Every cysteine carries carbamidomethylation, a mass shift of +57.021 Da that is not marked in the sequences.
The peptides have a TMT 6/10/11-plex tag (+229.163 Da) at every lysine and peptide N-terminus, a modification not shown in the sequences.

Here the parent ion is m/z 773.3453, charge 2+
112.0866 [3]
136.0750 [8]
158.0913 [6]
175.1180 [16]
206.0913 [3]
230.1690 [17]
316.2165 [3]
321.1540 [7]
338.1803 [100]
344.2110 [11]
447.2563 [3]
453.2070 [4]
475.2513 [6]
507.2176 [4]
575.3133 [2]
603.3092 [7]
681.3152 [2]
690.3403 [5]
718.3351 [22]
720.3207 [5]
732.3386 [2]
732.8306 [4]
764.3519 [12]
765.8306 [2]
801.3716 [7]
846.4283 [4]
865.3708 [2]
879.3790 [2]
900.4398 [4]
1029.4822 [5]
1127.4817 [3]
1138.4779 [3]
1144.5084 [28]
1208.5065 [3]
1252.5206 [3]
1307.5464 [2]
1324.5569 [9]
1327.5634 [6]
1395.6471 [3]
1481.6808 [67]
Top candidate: NMQDM(ox)VEDYR, probability 0.99
Mods: oxidation on M5; Theoretical neutral mass: 1544.6802 Da; Precursor error: -2.7 ppm; Share of listed intensity explained: 71%; Residues whose order the peaks leave open: V6-E7
Annotated peaks: 175.1180 y1, 338.1803 y2, 453.2070 y3, 681.3152 y5, 344.2110 b1, 475.2513 b2, 603.3092 b3, 718.3351 b4, 865.3708 b5, 1208.5065 b8, 158.0913 y1-NH3, 321.1540 y2-NH3, 764.3519 y6-CH4SO, 879.3790 y7-CH4SO, 1138.4779 y9-CH4SO, 801.3716 b5-CH4SO, 900.4398 b6-CH4SO, 1029.4822 b7-CH4SO, 1144.5084 b8-CH4SO, 316.2165 a1, 447.2563 a2, 575.3133 a3, 690.3403 a4, 112.0866 imm. R-NH3, 136.0750 imm. Y, 230.1690 intact tag

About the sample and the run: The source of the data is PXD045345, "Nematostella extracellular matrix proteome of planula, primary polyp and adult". Organism(s): Nematostella vectensis. Conditions of this sample: material: decellularized mesoglea (extracellular matrix). The digesting enzyme was trypsin. What were the spectra measured on? Q Exactive.